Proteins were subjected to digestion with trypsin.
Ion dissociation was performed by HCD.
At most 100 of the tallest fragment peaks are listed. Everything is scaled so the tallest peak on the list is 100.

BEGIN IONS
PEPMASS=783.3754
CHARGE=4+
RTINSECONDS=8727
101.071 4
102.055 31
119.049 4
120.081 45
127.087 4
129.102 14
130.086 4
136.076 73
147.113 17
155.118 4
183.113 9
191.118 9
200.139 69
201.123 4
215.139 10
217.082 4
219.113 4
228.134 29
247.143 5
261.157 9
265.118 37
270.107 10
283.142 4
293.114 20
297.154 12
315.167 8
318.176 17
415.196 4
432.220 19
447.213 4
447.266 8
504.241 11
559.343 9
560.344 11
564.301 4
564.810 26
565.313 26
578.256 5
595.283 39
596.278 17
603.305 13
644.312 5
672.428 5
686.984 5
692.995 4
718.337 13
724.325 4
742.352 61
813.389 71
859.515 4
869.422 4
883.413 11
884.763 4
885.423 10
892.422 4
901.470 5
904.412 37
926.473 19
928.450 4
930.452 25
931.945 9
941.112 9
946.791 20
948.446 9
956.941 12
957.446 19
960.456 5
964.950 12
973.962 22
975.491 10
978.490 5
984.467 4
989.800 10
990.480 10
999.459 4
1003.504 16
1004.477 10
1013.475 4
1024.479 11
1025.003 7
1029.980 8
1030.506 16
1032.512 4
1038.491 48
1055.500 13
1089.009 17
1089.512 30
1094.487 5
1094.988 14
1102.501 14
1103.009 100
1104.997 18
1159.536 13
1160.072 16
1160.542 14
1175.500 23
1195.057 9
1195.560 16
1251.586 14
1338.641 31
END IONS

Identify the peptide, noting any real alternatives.
#1 YEGEYRYVN[Deamidated]SRLITNSEEIAFYNGNK, probability 98%

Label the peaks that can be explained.
imm(E) 102.055
imm(F) 120.081
y1-H2O 129.102
y1-NH3 130.086
imm(Y) 136.076
y1 147.113
internal-AF-CO 191.118
internal-IT 215.139
internal-SE 217.082
internal-AF 219.113
y2 261.157
a2 265.118
b2 293.114
y3 318.176
y4-NH3 415.196
y4 432.220
y5-NH3 578.256
y5 595.283
y6 742.352
y7 813.389
y22^3 884.763
y8 926.473
b15^2 930.452
y24^3 946.791
b24^3 957.446
b16-H2O^2 964.950
b16^2 973.962
y17^2 978.490
y25^3 989.800
b17-NH3^2 1029.980
b17^2 1038.491
y9 1055.500
b18-NH3^2 1094.487
b18-NH3^2 13C 1094.988
b18^2 1103.009
b19^2 1159.536
b9 1175.500
b20^2 1195.057
b20^2 13C 1195.560

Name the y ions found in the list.
y1, y2, y3, y4, y5, y6, y7, y8, y9, y17, y22, y24 and y25.

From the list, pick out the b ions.
b2, b9, b15, b16, b17, b18, b19, b20 and b24.

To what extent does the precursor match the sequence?
That is an error of +1.4 ppm, since the calculated m/z is 783.3743.